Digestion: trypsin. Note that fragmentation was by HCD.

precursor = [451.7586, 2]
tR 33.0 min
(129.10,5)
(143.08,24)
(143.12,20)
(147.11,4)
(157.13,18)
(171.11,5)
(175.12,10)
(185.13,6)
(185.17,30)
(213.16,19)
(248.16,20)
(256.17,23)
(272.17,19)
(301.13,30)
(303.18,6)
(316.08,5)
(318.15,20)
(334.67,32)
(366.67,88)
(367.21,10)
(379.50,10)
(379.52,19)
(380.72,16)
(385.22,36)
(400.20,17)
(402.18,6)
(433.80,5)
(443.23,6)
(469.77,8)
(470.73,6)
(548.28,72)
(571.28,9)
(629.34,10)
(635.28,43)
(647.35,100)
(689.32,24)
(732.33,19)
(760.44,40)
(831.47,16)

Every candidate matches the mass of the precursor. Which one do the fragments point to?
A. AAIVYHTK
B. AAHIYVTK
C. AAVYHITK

Option A. Matched fragment ions of the b and y series: 10 for A, 6 for B and 6 for C.

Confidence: secure, 99%
Annotation: y1-18 (129.10) | b2 (143.08) | y1 (147.11) | internal AI-28 (157.13) | internal AI (185.13) | internal IV-28 (185.17) | internal IV (213.16) | y2 (248.16) | b3 (256.17) | internal YH (301.13) | y3-18 (367.21) | y6^2 (380.72) | y3 (385.22) | internal VYH (400.20) | internal YHT (402.18) | y4 (548.28) | y5-18 (629.34) | y5 (647.35) | y6 (760.44) | y7 (831.47)